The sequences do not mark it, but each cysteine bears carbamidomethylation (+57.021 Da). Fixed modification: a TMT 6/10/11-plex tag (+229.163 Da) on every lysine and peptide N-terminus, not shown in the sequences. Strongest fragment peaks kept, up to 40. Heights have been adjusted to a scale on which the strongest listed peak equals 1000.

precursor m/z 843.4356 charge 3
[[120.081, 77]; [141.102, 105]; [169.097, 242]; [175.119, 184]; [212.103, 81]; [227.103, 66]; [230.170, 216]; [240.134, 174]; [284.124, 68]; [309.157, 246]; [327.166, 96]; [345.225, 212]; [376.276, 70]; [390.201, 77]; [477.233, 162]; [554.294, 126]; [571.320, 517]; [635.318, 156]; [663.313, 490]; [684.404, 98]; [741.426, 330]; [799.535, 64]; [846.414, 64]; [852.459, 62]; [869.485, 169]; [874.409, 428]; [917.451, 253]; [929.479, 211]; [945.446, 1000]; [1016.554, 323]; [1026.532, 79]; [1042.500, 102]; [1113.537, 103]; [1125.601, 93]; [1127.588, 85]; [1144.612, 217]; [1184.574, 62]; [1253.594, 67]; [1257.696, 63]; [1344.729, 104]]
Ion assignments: 175.119 [y1] | 345.225 [y3] | 571.320 [y5] | 684.404 [y6] | 741.426 [y7] | 869.485 [y8] | 1016.554 [y9] | 1144.612 [y10] | 1257.696 [y11] | 1344.729 [y12] | 1026.532 [y20^2+] | 390.201 [b1] | 477.233 [b2] | 663.313 [b3] | 874.409 [b6] | 945.446 [b7] | 1042.500 [b8] | 1113.537 [b9] | 1184.574 [b10] | 554.294 [y5-NH3] | 852.459 [y8-NH3] | 1127.588 [y10-NH3] | 1253.594 [b11-H2O] | 635.318 [a3] | 846.414 [a6] | 917.451 [a7] | 141.102 [int(AP-CO)] | 169.097 [int(AP)] | 212.103 [int(PGG)] | 227.103 [int(PE)] | 240.134 [int(APA)] | 284.124 [int(PEG)] | 327.166 [int(PAAS)] | 120.081 [immonium F] | 230.170 [tag ion]
Peptide call: CSWPGGAPAASLQFQGLPEGIR
Confidence: 99%
Next best: n/a
Modified residues: only the fixed ones; Chemical formula: C110[13C]4H175N30[15N]O32S; Mass error: +0.2 ppm; Share of listed intensity explained: 91%; Bond coverage: 17 of 21; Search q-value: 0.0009; From protein: V-set and immunoglobulin domain-containing protein 10-like (VSIG10L, Q86VR7)

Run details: The origin of the sample is Homo sapiens. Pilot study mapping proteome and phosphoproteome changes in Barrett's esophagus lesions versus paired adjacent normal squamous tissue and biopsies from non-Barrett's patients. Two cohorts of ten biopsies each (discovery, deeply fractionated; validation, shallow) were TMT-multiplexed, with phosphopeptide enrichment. Recorded for this sample: material: esophageal biopsy; multiplexed: Barrett's esophagus, paired adjacent normal and non-Barrett's control biopsies. Proteins were cut into peptides with trypsin. Mass spectrometer: Q Exactive HF-X. Charge deconvolution was applied to those fragments whose charge was readable.